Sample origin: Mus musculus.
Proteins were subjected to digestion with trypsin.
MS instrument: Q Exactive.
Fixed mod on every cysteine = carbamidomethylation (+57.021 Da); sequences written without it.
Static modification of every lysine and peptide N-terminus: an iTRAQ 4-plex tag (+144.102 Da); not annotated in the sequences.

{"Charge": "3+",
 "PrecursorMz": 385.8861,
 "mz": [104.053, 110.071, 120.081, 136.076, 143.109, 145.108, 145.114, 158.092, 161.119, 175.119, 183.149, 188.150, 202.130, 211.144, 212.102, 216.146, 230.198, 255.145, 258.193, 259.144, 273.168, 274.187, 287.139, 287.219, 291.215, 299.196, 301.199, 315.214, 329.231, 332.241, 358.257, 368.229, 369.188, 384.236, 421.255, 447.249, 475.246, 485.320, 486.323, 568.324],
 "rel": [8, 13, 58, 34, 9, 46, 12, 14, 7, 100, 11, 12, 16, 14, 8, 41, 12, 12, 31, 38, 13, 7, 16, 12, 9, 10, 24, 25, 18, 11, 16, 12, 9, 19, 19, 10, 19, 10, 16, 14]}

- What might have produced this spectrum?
  1) GLCLFFVR (prob. 0.99)

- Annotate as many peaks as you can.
    175.119 y1
  120.081 imm. F
  145.108 intact tag
  315.214 b2
  475.246 b3
  421.255 y3
  202.130 b1
  568.324 y4
  158.092 y1-NH3
  287.219 a2
  447.249 a3
  274.187 y2

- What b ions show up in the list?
  b1, b2 and b3.